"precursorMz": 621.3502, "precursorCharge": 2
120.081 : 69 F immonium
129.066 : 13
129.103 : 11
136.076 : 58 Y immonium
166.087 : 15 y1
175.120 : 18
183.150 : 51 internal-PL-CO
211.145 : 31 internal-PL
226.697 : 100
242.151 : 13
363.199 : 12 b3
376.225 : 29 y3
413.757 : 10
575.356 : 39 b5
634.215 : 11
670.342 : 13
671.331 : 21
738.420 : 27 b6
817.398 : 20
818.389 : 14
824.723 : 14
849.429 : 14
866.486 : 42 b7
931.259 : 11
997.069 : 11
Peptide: KYAVLYQPLF - 99%
Mods: none
Chemical formula: C63H92N12O14
Intensity explained: 56%
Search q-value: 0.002
Protein match: Nucleosome assembly protein 1-like 1 (NAP1L1, P55209)
Protein positions: 105-114
Precursor neutral mass: 1240.686 Da
Cleavage: one end was not made by the enzyme

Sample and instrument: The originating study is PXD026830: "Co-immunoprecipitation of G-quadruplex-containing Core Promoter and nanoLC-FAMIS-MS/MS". In terms of species, the sample is from Homo sapiens. The sample: strain: HEK293T; material: nuclear extract; extract: pull-down with biotinylated G4-containing core promoter DNA; treatment: vehicle (DMSO). The enzyme used for digestion was trypsin. The mass spectrometer used was Orbitrap Exploris 480, with HCD as the fragmentation method.